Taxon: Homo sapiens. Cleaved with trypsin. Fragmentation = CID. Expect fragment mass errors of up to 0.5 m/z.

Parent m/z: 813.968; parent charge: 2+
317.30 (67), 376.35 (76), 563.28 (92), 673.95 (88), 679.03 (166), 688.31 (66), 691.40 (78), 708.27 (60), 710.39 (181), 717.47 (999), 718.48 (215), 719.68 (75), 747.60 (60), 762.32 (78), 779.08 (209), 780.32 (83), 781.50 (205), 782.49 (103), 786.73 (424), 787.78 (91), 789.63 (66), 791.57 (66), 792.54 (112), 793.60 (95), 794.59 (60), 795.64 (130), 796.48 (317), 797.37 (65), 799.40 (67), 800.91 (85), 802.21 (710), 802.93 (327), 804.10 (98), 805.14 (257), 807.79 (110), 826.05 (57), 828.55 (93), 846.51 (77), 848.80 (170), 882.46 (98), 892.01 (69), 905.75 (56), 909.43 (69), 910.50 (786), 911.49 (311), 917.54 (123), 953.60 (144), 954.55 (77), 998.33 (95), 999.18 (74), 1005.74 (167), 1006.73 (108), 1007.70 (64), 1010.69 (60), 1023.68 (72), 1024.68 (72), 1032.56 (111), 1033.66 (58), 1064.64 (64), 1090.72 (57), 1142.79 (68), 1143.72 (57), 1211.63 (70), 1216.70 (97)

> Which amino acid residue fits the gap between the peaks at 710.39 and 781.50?
That is a gap of 71.11, so it matches alanine (A) (residue mass 71.04).

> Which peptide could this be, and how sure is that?
(+229.16)-SVFFAEPPFK(+229.16) [99%]

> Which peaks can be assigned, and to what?
* 376.35 = y(1)+
* 717.47 = y(4)+
* 846.51 = y(5)+
* 917.54 = y(6)+
* 1064.64 = y(7)+
* 1211.63 = y(8)+
* 317.30 = b(1)+
* 563.28 = b(3)+
* 710.39 = b(4)+
* 781.50 = b(5)+
* 910.50 = b(6)+
* 828.55 = y(5)-H2O+
* 882.46 = a(6)+
* 805.14 = precursor-H2O++
* 718.48 = y(4)+ iso1
* 782.49 = b(5)+ iso1
* 911.49 = b(6)+ iso1